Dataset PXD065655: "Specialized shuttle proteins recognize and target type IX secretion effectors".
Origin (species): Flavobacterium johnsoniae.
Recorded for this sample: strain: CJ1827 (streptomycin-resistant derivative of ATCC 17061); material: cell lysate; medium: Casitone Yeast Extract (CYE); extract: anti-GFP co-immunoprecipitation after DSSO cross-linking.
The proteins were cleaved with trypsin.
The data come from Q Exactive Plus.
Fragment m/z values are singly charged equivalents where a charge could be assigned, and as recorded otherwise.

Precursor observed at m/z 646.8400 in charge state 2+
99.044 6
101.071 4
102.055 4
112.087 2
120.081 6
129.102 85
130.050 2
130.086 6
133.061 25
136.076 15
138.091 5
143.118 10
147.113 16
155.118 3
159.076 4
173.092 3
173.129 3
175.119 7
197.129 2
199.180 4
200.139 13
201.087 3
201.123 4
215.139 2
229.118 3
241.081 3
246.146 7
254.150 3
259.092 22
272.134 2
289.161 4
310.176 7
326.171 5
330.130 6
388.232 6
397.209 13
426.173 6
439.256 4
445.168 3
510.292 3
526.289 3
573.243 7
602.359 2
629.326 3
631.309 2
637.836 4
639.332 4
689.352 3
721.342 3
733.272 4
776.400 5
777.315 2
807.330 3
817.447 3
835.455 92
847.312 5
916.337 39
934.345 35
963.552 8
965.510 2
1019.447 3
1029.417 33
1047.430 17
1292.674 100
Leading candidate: (+27.99)-TEAKPVEISYK
Reliability: good, 85%
Next best: something unlisted - speculative, 15%
Precursor mass error: -0.4 ppm; Share of listed intensity explained: 57%; Bond coverage: 9 of 10; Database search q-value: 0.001; Protein's organism: Flavobacterium johnsoniae
Peak labels:
99.044 6 unknown
101.071 4 unknown
102.055 4 a1
112.087 2 unknown
120.081 6 unknown
129.102 85 y1-H2O
130.050 2 b1
130.086 6 y1-NH3
133.061 25 unknown
136.076 15 Y immonium
138.091 5 unknown
143.118 10 unknown
147.113 16 y1
155.118 3 unknown
159.076 4 unknown
173.092 3 unknown
173.129 3 unknown
175.119 7 unknown
197.129 2 unknown
199.180 4 unknown
200.139 13 unknown
201.087 3 unknown
201.123 4 unknown
215.139 2 unknown
229.118 3 unknown
241.081 3 b2-H2O
246.146 7 unknown
254.150 3 unknown
259.092 22 b2
272.134 2 unknown
289.161 4 unknown
310.176 7 y2
326.171 5 PVE internal
330.130 6 b3
388.232 6 unknown
397.209 13 y3
426.173 6 unknown
439.256 4 PVEI internal
445.168 3 unknown
510.292 3 y4
526.289 3 PVEIS internal
573.243 7 unknown
602.359 2 unknown
629.326 3 unknown
631.309 2 unknown
637.836 4 precursor-H2O++
639.332 4 y5
689.352 3 PVEISY internal
721.342 3 unknown
733.272 4 unknown
776.400 5 unknown
777.315 2 unknown
807.330 3 unknown
817.447 3 y7-H2O
835.455 92 y7
847.312 5 unknown
916.337 39 unknown
934.345 35 unknown
963.552 8 y8
965.510 2 unknown
1019.447 3 unknown
1029.417 33 unknown
1047.430 17 unknown
1292.674 100 precursor